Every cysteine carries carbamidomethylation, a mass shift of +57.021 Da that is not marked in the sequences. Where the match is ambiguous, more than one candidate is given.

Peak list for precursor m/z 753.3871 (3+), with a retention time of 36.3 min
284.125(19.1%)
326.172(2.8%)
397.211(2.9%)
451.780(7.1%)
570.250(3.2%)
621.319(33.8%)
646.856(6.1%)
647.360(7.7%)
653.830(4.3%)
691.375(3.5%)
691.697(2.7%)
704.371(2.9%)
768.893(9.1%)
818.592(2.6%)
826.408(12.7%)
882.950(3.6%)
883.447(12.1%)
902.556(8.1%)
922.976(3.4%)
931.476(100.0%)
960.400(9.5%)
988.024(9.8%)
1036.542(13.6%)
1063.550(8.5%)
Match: DAPLPLDEDQFDIPTFLRR
Confidence: 99%
Modifications: none; Matched intensity: 74%; Bond coverage: 9 of 18; Protein's organism: Myxococcus xanthus; Observed mass: 2257.139 Da
Fragment annotation:
284.125(19.1%) b_3
326.172(2.8%) int(PLD)
397.211(2.9%) b_4
451.780(7.1%) y_7++
570.250(3.2%) ?
621.319(33.8%) ?
646.856(6.1%) y_10++
647.360(7.7%) y_10++ isotope
653.830(4.3%) ?
691.375(3.5%) ?
691.697(2.7%) ?
704.371(2.9%) y_11++
768.893(9.1%) y_12++
818.592(2.6%) ?
826.408(12.7%) y_13++
882.950(3.6%) y_14++
883.447(12.1%) ?
902.556(8.1%) y_7
922.976(3.4%) ?
931.476(100.0%) y_15++
960.400(9.5%) ?
988.024(9.8%) y_16++
1036.542(13.6%) y_17++
1063.550(8.5%) y_18-NH3++

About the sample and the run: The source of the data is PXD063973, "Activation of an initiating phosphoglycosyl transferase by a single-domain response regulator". Source species: Myxococcus xanthus DK 1622. Sample conditions: strain: DK1622 background; material: cells. Digestion of the proteins employed trypsin. These are HCD spectra acquired on Orbitrap Exploris 480.